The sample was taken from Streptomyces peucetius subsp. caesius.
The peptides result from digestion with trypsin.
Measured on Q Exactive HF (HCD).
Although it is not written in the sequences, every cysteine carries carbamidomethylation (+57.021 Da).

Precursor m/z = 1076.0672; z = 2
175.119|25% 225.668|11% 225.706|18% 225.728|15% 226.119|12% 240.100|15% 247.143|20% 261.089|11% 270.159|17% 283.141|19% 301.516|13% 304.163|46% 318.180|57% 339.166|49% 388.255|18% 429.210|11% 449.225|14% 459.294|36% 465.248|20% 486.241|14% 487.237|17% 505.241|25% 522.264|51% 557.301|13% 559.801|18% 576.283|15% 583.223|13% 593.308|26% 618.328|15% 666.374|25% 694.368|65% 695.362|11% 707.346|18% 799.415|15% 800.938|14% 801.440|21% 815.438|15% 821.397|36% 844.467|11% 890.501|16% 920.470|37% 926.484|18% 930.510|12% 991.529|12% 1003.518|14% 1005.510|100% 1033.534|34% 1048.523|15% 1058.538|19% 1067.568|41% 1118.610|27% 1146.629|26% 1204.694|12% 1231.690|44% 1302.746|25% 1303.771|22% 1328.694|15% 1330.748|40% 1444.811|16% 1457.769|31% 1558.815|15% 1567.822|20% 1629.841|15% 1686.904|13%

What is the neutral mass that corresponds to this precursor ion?
It is 2150.120 Da, since (m/z − 1.00728) × 2 gives that value.

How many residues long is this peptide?
Residues: 20.

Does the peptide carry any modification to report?
No reportable modification.

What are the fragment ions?
318.180: y3 | 465.248: y4 | 522.264: y5 | 593.308: y6 | 707.346: y7 | 821.397: y8 | 920.470: y9 | 1033.534: y10 | 1146.629: y11 | 1457.769: y14 | 926.484: y17++ | 557.301: b5 | 694.368: b6 | 890.501: b8 | 1005.510: b9 | 1118.610: b10 | 559.801: b10++ | 1231.690: b11 | 1330.748: b12 | 1444.811: b13 | 1558.815: b14 | 1629.841: b15 | 815.438: b15++ | 1686.904: b16 | 505.241: y5-NH3 | 576.283: y6-NH3 | 666.374: a6 | 1302.746: a12 | 1067.568: parent-NH3++

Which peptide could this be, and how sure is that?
{"LADRTHPVDLLVNNAGFGNK": "firm, 99%"}

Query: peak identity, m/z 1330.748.
The signal at m/z 1330.748 corresponds to b12, namely the first 12 residues (LADRTHPVDLLV), charge 1+.

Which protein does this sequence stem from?
SDR family oxidoreductase (OGH68_21850, A0ABY6ICB5), residues 73 to 92.